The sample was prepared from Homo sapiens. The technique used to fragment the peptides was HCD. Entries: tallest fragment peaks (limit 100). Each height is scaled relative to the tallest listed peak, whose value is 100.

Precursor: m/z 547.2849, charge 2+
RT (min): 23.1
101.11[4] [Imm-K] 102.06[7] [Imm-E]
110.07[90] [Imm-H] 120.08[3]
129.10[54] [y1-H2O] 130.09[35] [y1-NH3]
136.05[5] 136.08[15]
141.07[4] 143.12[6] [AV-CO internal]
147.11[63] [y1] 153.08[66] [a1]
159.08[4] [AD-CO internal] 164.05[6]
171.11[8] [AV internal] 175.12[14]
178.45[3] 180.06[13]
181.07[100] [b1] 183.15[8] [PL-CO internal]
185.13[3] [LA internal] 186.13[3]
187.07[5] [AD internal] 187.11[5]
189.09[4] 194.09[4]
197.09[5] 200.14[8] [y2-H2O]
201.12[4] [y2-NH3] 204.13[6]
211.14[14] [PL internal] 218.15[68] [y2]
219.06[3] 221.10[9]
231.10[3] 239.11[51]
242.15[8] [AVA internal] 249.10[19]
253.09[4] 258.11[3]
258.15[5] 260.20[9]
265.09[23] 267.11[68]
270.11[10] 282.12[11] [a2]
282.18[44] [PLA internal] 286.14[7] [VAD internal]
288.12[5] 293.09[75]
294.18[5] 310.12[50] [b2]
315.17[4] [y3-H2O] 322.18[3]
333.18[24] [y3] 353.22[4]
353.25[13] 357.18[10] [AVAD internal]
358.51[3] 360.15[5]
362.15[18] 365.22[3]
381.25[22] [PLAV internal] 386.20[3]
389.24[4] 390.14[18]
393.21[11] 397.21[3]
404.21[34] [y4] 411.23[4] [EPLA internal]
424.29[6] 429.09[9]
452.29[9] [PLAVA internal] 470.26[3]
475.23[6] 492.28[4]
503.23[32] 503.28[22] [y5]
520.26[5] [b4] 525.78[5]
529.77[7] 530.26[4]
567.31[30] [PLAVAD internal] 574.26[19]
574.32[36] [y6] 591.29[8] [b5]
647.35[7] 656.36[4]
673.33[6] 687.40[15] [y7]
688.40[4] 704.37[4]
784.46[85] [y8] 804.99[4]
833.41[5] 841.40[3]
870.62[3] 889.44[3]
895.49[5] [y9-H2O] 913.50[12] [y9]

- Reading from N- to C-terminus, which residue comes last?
  Lysine [K].

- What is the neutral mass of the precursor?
  Evaluating 2 × (m/z − 1.00728) gives 1092.555 Da.

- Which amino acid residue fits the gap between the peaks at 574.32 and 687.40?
  The observed gap, 113.08, agrees with the residue mass of leucine or isoleucine (L/I), 113.08.

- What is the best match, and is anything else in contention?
  1. [Carbamyl]-HEPLAVADAK [0.99]

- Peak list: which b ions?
  b1, b2, b4 and b5.

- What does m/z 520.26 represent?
  Ion b4 is the peak at m/z 520.26: the first 4 residues (HEPL), charge 1+.

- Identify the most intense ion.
  You are looking at b1 at m/z 181.07, which corresponds to the first residue (H), charge 1+.

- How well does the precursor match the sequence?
  Calc. m/z 547.2855, error -1.0 ppm.